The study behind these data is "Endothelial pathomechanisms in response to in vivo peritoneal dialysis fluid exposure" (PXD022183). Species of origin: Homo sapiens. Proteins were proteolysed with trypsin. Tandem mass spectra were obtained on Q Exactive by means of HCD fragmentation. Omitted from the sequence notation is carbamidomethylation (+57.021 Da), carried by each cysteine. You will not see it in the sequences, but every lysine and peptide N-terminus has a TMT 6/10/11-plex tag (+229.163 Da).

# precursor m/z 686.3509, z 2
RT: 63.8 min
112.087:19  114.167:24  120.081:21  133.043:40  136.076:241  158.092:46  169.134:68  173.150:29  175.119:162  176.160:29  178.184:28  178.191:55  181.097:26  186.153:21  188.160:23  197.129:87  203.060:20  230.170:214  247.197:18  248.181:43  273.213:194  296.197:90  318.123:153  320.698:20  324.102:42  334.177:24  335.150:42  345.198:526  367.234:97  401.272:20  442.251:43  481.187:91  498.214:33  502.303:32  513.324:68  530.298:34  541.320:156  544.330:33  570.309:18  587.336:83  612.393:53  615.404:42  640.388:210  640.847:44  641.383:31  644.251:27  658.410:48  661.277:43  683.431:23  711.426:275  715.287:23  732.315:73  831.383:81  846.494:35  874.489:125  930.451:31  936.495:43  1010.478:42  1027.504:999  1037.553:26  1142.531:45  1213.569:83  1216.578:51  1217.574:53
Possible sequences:
1. DPVVAYYCR: confident
PTMs: only the fixed ones
Formula: C59[13C]4H95N14[15N]O17S
Precursor error: +1.2 ppm
Share of listed intensity explained: 79%
Bonds covered: 8 of 8
Source protein: Vacuolar protein sorting-associated protein VTA1 homolog (VTA1, Q9NP79)
Residues: 31-39
Species: Homo sapiens
Order not fixed by the main ion series: none
Explained peaks:
m/z 112.087: imm. R-NH3
m/z 133.043: imm. C(cam)
m/z 136.076: imm. Y
m/z 158.092: y1-NH3
m/z 169.134: int(PV-CO)
m/z 175.119: y1
m/z 197.129: int(PV)
m/z 230.170: tag ion
m/z 296.197: int(PVV)
m/z 318.123: y2-NH3
m/z 324.102: int(YC)
m/z 334.177: int(VAY)
m/z 335.150: y2
m/z 345.198: b1
m/z 367.234: int(PVVA)
m/z 442.251: b2
m/z 481.187: y3-NH3
m/z 498.214: y3
m/z 513.324: a3
m/z 530.298: int(PVVAY)
m/z 541.320: b3
m/z 612.393: a4
m/z 640.388: b4
m/z 644.251: y4-NH3
m/z 661.277: y4
m/z 683.431: a5
m/z 711.426: b5
m/z 715.287: y5-NH3
m/z 732.315: y5
m/z 831.383: y6
m/z 846.494: a6
m/z 874.489: b6
m/z 930.451: y7
m/z 1010.478: y8-NH3
m/z 1027.504: y8
m/z 1037.553: b7